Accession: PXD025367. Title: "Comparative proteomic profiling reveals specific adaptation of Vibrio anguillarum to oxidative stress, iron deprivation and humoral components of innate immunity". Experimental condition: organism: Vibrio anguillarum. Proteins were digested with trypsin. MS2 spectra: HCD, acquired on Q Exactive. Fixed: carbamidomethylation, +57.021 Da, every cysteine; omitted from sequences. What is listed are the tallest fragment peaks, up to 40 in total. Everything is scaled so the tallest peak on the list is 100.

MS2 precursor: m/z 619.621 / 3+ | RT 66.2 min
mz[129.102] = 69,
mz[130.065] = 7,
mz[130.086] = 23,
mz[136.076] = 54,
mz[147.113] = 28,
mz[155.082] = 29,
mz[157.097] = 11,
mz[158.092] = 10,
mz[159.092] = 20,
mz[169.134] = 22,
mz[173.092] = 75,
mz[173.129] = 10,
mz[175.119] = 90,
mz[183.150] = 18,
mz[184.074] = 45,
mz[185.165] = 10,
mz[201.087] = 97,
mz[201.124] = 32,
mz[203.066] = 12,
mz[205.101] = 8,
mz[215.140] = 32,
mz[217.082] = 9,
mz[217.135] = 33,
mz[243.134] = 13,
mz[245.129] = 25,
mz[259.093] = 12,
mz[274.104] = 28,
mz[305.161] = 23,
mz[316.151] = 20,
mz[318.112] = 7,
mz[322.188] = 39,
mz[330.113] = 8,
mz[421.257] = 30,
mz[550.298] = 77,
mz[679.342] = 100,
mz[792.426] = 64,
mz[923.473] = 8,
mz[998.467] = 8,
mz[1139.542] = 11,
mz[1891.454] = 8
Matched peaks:
mz,ion
175.119,y1+ +R
322.188,y2+ +F
421.257,y3+ +V
550.298,y4+ +E
679.342,y5+ +E
792.426,y6+ +I
923.473,y7+ +M
1139.542,y9+ +DT
201.087,b2+ +AE
158.092,y1-NH3+
305.161,y2-NH3+
173.092,a2+
173.129,internal-LS-CO
201.124,internal-LS
203.066,internal-SD
215.140,internal-EL-CO
217.082,internal-DT
243.134,internal-EL
259.093,internal-EE
274.104,internal-SDA
316.151,internal-LSD
318.112,internal-DAM
Best candidate: AELSDAMDTMIEEVFR 0.99
Mods: none; Calculated monoisotopic mass: 1855.8332 Da; Intensity explained: 65%; Cleavages seen: 9 of 15; Precursor neutral mass: 1855.841 Da